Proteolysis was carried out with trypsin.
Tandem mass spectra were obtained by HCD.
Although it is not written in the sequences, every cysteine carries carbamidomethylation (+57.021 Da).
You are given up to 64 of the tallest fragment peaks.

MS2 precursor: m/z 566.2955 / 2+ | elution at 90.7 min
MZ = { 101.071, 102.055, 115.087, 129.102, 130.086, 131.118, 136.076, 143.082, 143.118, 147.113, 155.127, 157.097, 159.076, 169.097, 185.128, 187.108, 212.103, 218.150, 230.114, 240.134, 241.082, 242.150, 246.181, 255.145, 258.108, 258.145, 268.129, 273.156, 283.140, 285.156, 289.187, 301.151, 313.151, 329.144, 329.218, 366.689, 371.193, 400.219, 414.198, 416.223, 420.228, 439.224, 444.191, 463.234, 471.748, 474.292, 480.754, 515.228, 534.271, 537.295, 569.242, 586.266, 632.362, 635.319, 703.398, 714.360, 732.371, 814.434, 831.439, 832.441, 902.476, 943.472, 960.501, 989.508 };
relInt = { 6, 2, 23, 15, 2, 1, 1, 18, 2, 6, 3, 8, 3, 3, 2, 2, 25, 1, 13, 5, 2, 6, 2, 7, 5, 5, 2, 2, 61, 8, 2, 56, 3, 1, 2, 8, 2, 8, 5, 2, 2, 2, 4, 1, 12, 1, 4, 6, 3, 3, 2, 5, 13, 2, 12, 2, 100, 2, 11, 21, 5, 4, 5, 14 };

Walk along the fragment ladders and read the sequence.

Precursor m/z 566.2955 at 2+ works out to 1130.576 Da neutral mass.

y ions in order from the C-terminus, measured from water plus a proton (19.018):
y1 147.113: +128.095 = K
y2 218.150: +71.037 = A
y3 289.187: +71.037 = A
y4 420.228: +131.041 = M
y5 534.271: +114.043 = N
y6 635.319: +101.048 = T
y7 732.371: +97.052 = P
y8 831.439: +99.068 = V
y9 902.476: +71.037 = A
y10 989.508: +87.032 = S
From the last y ion to the whole peptide (MH+): 142.08 = tentatively A + A

b series from the N-terminal end, starting value H+ (1.007):
b 143.082: +142.075 = tentatively A + A
b 230.114: +87.032 = S
b 301.151: +71.037 = A
b 400.219: +99.068 = V

That gives [142.075 Da]SAVPTNMAAK; these steps do not settle the rest.

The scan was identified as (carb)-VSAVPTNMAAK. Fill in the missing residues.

- (carb)-V: calculated 142.074, observed 142.075
Total: 1130.575 Da calculated, 1130.576 Da from the precursor.

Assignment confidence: firm
Fragment matches: y1 = 147.113, y2 = 218.150, y3 = 289.187, y4 = 420.228, y5 = 534.271, y6 = 635.319, y7 = 732.371, y7^2+ = 366.689, y8 = 831.439, y8^2+ = 416.223, y9 = 902.476, y10 = 989.508, b1 = 143.082, b2 = 230.114, b3 = 301.151, b4 = 400.219, y1-H2O = 129.102, y1-NH3 = 130.086, y7-H2O = 714.360, b2-H2O = 212.103, b3-H2O = 283.140, a1 = 115.087, a3 = 273.156, internal-SA = 159.076, internal-SAV-H2O = 240.134, internal-SAV = 258.145, internal-PTN = 313.151, internal-PTNM = 444.191, internal-PTNMA = 515.228, internal-PTNMAA = 586.266